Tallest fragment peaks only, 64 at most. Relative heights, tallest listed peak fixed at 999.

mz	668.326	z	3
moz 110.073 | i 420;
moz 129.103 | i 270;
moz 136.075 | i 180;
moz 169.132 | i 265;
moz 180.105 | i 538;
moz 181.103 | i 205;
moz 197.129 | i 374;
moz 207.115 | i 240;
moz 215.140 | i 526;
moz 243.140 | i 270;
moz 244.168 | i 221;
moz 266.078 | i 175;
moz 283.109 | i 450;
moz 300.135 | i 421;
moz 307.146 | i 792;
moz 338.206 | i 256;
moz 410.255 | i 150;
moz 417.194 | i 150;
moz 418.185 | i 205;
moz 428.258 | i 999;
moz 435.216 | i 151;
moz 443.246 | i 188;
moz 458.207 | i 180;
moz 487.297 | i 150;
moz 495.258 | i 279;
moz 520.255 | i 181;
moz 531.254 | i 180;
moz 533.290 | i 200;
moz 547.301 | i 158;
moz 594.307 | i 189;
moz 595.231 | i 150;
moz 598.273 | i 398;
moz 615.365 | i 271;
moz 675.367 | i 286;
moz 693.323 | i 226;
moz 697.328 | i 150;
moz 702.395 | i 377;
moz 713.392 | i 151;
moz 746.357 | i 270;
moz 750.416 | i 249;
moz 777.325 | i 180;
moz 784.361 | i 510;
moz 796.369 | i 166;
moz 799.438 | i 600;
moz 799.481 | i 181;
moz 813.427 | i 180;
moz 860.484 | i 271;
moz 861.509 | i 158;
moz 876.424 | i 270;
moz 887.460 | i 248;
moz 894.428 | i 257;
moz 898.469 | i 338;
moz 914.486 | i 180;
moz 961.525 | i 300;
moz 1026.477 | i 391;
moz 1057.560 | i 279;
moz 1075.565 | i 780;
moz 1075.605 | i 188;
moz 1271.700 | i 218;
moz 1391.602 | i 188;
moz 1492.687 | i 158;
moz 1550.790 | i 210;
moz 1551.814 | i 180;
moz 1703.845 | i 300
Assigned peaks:
110.07,imm H
129.10,y1-H2O+
136.08,imm Y
283.11,b3-NH3+
300.14,b3+
307.15,y2+
417.19,y3-H2O+
418.19,y3-NH3+
495.26,b5-NH3+
598.27,y4+
697.33,y5+
746.36,y12++
784.36,y6+
1026.48,y8+
1550.79,b14-H2O+
1703.85,y14+
Sequences that fit:
- NGQLVVDNHEISVYQC(cam)K (confidence 90%)
Molecular formula: C85H135N25O29S
Explained intensity: 30%
Cleavages seen: 7 of 16
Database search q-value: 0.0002
Taxon: Pan troglodytes
Residues the ladder does not order: N1-Q3, L4-V5, V6-H9, E10-I11, Y14-Q15, C16-K17

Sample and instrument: Organisms in this study: Pan troglodytes and Pongo pygmaeus. Sample conditions: material: sperm cells. Proteolytic enzyme: trypsin. Spectrometer: Orbitrap Fusion.